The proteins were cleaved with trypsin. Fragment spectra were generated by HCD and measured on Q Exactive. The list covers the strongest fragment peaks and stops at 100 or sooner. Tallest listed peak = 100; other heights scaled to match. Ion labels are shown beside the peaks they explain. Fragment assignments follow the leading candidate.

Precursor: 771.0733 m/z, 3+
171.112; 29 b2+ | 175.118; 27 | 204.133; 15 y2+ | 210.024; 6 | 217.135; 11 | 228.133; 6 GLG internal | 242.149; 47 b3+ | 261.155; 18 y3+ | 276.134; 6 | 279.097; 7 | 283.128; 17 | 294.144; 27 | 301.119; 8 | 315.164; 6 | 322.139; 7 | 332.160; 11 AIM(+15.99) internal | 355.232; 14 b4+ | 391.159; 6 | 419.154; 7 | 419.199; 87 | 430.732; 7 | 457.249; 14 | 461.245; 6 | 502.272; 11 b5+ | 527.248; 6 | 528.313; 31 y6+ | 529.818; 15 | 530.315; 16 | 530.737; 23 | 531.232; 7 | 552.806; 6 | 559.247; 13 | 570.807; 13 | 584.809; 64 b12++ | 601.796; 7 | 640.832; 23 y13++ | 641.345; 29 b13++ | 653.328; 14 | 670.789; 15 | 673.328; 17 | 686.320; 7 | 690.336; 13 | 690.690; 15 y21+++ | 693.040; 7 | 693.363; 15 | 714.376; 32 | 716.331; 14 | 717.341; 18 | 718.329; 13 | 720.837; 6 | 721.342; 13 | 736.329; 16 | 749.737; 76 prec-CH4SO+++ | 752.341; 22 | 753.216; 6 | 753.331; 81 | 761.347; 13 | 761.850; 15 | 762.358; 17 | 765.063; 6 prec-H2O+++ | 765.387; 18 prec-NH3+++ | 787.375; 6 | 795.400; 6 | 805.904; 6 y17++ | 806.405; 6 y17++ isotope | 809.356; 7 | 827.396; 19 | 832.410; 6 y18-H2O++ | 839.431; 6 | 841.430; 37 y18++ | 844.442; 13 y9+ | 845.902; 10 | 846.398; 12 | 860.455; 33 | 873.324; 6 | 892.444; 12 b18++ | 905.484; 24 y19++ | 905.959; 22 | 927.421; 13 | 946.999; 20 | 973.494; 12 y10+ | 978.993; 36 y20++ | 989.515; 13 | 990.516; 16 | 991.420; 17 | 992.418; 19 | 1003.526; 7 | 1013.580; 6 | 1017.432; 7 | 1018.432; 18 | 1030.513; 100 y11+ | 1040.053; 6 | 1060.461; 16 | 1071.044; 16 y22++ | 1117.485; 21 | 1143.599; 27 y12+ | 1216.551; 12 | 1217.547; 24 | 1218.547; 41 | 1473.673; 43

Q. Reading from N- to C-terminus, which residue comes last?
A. The residue is lysine (K).

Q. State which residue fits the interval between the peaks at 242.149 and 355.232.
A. Difference 113.083, in line with leucine or isoleucine (L/I) (residue mass 113.084).

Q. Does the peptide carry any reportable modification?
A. Yes, specifically oxidation on M5.

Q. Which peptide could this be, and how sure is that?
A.
#1 AVAIM(+15.99)KASATAHIGETNTPGLGGK (99%)